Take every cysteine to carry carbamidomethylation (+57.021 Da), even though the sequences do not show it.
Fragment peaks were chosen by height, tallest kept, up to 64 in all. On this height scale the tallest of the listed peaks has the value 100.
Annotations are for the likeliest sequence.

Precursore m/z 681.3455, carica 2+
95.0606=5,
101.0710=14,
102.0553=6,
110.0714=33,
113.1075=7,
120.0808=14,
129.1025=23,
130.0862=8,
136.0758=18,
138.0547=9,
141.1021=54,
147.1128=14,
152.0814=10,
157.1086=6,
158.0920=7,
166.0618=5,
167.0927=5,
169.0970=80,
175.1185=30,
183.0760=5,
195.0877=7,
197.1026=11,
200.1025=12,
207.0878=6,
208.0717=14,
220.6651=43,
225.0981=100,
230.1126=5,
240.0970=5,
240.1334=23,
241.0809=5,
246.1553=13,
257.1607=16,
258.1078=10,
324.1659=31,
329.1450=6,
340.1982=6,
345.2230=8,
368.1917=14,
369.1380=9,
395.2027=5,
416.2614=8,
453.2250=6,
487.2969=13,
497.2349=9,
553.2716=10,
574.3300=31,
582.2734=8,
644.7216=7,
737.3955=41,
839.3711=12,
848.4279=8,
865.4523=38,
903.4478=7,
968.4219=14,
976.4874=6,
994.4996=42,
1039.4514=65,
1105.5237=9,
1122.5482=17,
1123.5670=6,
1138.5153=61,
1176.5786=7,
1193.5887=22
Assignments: 175.12 y1 | 246.16 y2 | 345.22 y3 | 416.26 y4 | 487.30 y5 | 574.33 y6 | 737.40 y7 | 865.45 y8 | 994.50 y9 | 1122.55 y10 | 1193.59 y11 | 169.10 b2 | 240.13 b3 | 368.19 b4 | 497.23 b5 | 157.11 y1-H2O | 158.09 y1-NH3 | 848.43 y8-NH3 | 976.49 y9-H2O | 1105.52 y10-NH3 | 553.27 y10-NH3 2+ | 141.10 a2 | 340.20 a4 | 200.10 int. AQ | 230.11 int. SAA | 240.10 int. QE-H2O | 258.11 int. QE | 329.15 int. AQE | 101.07 imm(Q) | 102.06 imm(E) | 136.08 imm(Y)
Ranking:
* (+26)-AAAQEQYSAAVAR - highly likely, 85%
Precursor mass error: +2.1 ppm
Intensity explained: 50%
Bond coverage: 11 of 12
Neutral mass: 1360.676 Da

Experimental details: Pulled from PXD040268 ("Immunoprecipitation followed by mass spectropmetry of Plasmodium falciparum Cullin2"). Source organism: Plasmodium falciparum 3D7. Sample conditions: material: asexual blood-stage parasites (saponin-isolated); genotype: PfCullin-2-cDDHA knock-in (HA-tagged); treatment: bait PfCullin-2-HA; extract: anti-HA immunoprecipitate. enzyme=trypsin. MS/MS on Q Exactive HF, fragmentation by HCD.